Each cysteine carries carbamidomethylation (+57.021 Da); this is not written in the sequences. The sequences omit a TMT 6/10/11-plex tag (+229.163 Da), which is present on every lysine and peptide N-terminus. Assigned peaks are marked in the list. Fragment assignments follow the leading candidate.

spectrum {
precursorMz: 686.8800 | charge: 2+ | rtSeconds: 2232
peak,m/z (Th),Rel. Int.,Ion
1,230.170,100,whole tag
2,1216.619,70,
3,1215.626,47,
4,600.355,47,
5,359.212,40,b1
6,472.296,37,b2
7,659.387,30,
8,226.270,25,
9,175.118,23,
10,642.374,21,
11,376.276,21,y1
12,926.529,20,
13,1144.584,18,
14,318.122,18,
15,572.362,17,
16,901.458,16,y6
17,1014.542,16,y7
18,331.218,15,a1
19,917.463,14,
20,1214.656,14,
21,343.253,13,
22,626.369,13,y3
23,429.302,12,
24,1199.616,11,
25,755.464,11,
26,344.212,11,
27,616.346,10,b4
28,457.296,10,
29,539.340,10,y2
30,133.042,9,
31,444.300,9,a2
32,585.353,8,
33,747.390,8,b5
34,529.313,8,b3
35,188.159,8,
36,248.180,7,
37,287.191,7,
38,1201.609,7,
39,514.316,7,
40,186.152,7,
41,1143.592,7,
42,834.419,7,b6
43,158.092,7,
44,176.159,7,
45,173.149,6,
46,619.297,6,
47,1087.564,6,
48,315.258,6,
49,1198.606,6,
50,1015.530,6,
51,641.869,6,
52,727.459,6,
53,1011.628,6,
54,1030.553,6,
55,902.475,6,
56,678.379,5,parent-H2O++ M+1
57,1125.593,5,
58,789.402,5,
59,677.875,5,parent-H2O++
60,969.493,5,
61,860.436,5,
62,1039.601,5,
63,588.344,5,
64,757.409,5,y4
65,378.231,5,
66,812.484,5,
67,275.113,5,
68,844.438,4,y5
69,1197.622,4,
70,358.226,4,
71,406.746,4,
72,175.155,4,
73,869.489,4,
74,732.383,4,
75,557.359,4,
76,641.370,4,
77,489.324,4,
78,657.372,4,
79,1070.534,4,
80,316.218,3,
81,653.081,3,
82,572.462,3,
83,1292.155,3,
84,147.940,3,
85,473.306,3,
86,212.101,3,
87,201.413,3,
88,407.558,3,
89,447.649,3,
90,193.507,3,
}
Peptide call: ELGSMSYK, very high
Modifications: only the fixed ones | Molecular formula: C55[13C]8H103N11[15N]2O18S | Mass error: -1.4 ppm | Share of listed intensity explained: 32%

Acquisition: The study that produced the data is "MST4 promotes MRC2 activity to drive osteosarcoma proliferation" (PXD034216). The sample under study is from Homo sapiens. Recorded for this sample: strain: SaOS-2; material: osteosarcoma cells; tmt mix: MST4 overexpression and empty vector control, three replicates each. The sample was digested using trypsin. Recorded with HCD fragmentation (instrument: Orbitrap Fusion).